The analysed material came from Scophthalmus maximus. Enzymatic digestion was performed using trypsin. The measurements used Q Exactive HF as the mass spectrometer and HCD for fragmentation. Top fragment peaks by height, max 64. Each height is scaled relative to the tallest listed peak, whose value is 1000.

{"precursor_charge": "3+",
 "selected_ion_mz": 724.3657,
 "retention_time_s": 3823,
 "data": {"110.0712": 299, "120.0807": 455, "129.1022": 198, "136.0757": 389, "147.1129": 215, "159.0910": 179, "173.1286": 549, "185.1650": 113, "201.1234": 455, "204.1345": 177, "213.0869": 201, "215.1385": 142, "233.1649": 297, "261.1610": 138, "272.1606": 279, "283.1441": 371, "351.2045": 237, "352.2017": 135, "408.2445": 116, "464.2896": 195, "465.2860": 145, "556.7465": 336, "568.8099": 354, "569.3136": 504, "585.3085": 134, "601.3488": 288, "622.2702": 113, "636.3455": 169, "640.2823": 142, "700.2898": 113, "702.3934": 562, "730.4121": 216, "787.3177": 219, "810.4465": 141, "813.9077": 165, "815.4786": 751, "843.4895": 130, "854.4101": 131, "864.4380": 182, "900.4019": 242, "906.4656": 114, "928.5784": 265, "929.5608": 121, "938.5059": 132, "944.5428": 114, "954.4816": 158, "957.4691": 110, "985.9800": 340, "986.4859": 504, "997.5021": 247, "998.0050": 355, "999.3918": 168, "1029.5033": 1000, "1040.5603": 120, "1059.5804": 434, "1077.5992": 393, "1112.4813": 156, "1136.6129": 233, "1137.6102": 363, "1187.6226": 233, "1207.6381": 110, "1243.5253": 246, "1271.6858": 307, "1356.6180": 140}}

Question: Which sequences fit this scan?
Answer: ISGWTHAM[+15.9949]PDMIITHLFGK (99%)

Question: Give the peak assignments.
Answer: 147.11: y1, 204.13: y2, 351.20: y3, 464.29: y4, 601.35: y5, 702.39: y6, 815.48: y7, 408.24: y7 2+, 928.58: y8, 1271.69: y11, 636.35: y11 2+, 813.91: y14 2+, 864.44: y15 2+, 957.47: y16 2+, 985.98: y17 2+, 1029.50: y18 2+, 201.12: b2, 900.40: b8, 1112.48: b10, 556.75: b10 2+, 1243.53: b11, 622.27: b11 2+, 1356.62: b12, 854.41: b15 2+, 129.10: y1-H2O, 997.50: y18-CH4SO 2+, 173.13: a2, 213.09: int PD, 215.14: int IT, 352.20: int ITH, 465.29: int IITH, 110.07: H immonium, 120.08: F immonium, 159.09: W immonium, 986.49: y17 2+ iso1, 998.01: y18-CH4SO 2+ iso1
Probable second peptide in the scan: FLQDTIEEIALR [z=2] - 261.16: b2, 730.41: y6, 843.49: y7, 944.54: y8, 1187.62: y10